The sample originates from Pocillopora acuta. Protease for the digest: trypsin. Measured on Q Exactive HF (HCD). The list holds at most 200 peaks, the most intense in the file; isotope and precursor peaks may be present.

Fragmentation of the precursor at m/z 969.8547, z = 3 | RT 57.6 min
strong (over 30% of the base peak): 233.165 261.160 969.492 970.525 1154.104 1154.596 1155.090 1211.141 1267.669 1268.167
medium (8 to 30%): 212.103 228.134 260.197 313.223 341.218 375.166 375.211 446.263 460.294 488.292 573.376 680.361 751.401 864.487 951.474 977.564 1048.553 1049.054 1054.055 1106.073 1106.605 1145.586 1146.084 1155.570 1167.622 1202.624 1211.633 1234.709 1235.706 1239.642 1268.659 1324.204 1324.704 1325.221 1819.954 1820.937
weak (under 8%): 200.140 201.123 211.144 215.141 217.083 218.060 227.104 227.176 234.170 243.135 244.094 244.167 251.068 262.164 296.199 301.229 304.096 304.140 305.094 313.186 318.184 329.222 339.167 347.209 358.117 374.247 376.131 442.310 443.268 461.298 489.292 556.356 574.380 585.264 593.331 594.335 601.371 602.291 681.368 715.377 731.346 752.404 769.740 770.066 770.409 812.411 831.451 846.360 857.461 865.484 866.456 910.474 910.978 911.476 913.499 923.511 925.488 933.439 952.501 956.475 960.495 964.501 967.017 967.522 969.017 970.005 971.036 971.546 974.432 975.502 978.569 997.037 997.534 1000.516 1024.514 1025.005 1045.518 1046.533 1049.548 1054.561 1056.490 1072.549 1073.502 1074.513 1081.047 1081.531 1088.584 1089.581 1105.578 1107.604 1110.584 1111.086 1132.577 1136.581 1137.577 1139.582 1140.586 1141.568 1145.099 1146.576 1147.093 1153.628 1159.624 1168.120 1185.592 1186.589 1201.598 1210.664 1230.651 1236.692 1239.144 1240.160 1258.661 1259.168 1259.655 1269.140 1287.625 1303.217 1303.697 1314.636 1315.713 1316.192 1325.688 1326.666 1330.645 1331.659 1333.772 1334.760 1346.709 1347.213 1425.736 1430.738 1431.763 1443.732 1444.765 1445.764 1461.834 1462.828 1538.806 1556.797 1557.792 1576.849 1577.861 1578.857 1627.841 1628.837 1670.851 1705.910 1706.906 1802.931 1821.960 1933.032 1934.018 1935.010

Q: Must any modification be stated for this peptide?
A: No, none to report.

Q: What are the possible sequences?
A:
* IFIGGLPNYLNEDQVKELLASFGELK (prob. 0.99)

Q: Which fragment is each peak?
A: 200.140 internal LN-CO | 211.144 internal LP | 212.103 internal PN | 215.141 internal EL-CO | 227.176 internal LL | 228.134 internal LN | 233.165 a2 | 234.170 a2 iso1 | 243.135 internal EL | 244.094 internal NE | 260.197 y2 | 261.160 b2 | 262.164 b2 iso1 | 318.184 internal FIG | 341.218 internal IGGL | 374.247 b3 | 375.166 internal PNY | 446.263 y4 | 460.294 a5 | 461.298 a5 iso1 | 488.292 b5 | 489.292 b5 iso1 | 573.376 a6 | 574.380 a6 iso1 | 593.331 y5 | 594.335 y5 iso1 | 601.371 b6 | 602.291 internal PNYLN | 680.361 y6 | 681.368 y6 iso1 | 751.401 y7 | 752.404 y7 iso1 | 864.487 y8 | 865.484 y8 iso1 | 910.474 y16++ | 910.978 y16++ iso1 | 911.476 y16++ iso2 | 967.017 y17++ | 967.522 y17++ iso1 | 977.564 y9 | 978.569 y9 iso1 | 1048.553 y18++ | 1049.054 y18++ iso1 | 1049.548 y18++ iso2 | 1088.584 y10-H2O | 1089.581 y10-NH3 | 1105.578 y19++ | 1106.073 y19++ iso1 | 1106.605 y10 | 1107.604 y10 iso1 | 1145.099 y20-H2O++ | 1145.586 y20-NH3++ | 1146.084 y20-NH3++ iso1 | 1154.104 y20++ | 1154.596 y20++ iso1 | 1155.090 y20++ iso2 | 1210.664 y21++ | 1230.651 y22-NH3++ | 1234.709 y11 | 1235.706 y11 iso1 | 1239.144 y22++ | 1239.642 y22++ iso1 | 1258.661 y23-H2O++ | 1259.168 y23-H2O++ iso1 | 1267.669 y23++ | 1268.167 y23++ iso1 | 1268.659 y23++ iso2 | 1315.713 y24-NH3++ | 1316.192 b24-NH3++ | 1324.204 y24++ | 1324.704 y24++ iso1 | 1333.772 y12 | 1461.834 y13 | 1462.828 y13 iso1 | 1556.797 b14-H2O | 1557.792 b14-H2O iso1 | 1576.849 y14 | 1577.861 y14 iso1 | 1578.857 y14 iso2 | 1705.910 y15 | 1706.906 y15 iso1 | 1802.931 y16-NH3 | 1819.954 y16 | 1933.032 y17

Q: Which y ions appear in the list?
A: y2, y4, y5, y6, y7, y8, y9, y10, y11, y12, y13, y14, y15, y16, y17, y18, y19, y20, y21, y22, y23 and y24.

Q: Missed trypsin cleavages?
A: 1; cleavage was missed after K16.

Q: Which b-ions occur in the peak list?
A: b2, b3, b5 and b6.